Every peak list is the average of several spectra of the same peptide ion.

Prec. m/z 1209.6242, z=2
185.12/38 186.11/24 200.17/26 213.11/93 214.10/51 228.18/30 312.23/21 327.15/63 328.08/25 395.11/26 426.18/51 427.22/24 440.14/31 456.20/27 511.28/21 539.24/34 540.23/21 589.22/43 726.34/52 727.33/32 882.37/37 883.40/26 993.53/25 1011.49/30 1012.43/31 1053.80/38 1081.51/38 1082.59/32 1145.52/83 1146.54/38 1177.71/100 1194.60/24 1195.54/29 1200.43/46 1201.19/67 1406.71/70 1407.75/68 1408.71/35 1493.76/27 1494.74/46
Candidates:
#1 VLVNIEQ(+0.98)QSPDIAQGVHGHFTK | 0.25
#2 VLVNIEQQSPDIAQ(+0.98)GVHGHFTK | 0.25
#3 VLVN(+0.98)IEQQSPDIAQGVHGHFTK | 0.25
#4 VLVNIEQQ(+0.98)SPDIAQGVHGHFTK | 0.20
Localization is not certain.
Assignments (top candidate): 395.11 -> y(3) +FTK | 589.22 -> y(5) +GH | 726.34 -> y(6) +H | 882.37 -> y(8) +GV | 1081.51 -> y(10) +AQ | 1194.60 -> y(11) +I | 1406.71 -> y(13) +PD | 1493.76 -> y(14) +S | 213.11 -> b(2) +VL | 312.23 -> b(3) +V | 426.18 -> b(4) +N | 539.24 -> b(5) +I | 1012.43 -> b(9) | 993.53 -> y(9)-NH3 | 185.12 -> a(2) | 511.28 -> a(5) | 1200.43 -> parent-H2O²⁺ | 883.40 -> y(8) iso1 | 1082.59 -> y(10) iso1 | 1407.75 -> y(13) iso1

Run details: Sample species: Zea mays. Acquired with HCD fragmentation. Low-resolution MS/MS; allow 0.5 m/z on fragment masses.